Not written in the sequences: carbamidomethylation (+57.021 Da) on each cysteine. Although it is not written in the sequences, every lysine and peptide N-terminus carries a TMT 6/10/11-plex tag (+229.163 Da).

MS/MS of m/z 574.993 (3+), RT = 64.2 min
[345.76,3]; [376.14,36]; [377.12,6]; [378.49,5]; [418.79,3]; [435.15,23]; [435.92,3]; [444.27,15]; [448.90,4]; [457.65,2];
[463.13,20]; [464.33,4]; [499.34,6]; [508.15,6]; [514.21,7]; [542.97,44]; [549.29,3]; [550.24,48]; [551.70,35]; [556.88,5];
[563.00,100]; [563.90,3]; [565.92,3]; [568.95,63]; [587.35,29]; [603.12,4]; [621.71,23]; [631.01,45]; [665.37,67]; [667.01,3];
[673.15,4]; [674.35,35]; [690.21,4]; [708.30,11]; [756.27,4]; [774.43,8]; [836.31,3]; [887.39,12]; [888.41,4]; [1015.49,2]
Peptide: VSEQTLQSASSK
Confidence in the match: very high, 99%
PTMs: only the fixed ones; Elemental formula: C67[13C]8H129N17[15N]2O26; Explained intensity: 79%; Cleavages seen: 8 of 11; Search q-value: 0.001
Identified fragments:
- y1, 376.14
- y1 iso1, 377.12
- y6^2, 418.79
- b6-H2O^2, 435.15
- b6^2, 444.27
- y2, 463.13
- b7-H2O^2, 499.34
- b7^2, 508.15
- b8-H2O^2, 542.97
- y3, 550.24
- b8^2, 551.70
- parent-H2O^3, 568.95
- b9^2, 587.35
- b10-H2O^2, 621.71
- b10^2, 631.01
- b11-H2O^2, 665.37
- b4, 673.15
- b11^2, 674.35
- y5-H2O, 690.21
- y5, 708.30
- b5-H2O, 756.27
- b5, 774.43
- y6, 836.31
- b6, 887.39
- b6 iso1, 888.41
- b7, 1015.49

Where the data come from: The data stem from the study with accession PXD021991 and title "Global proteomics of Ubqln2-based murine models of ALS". The study covers Homo sapiens and Mus musculus. Recorded for this sample: material: hippocampus; tmt channels: Ubqln2 knockout and wild type littermates mixed; method: TMT10-plex SPS-MS3, Orbitrap Fusion; fraction: 5. The digestion used trypsin. The experiment used CID for fragmentation. Expect fragment mass errors of up to 0.5 m/z.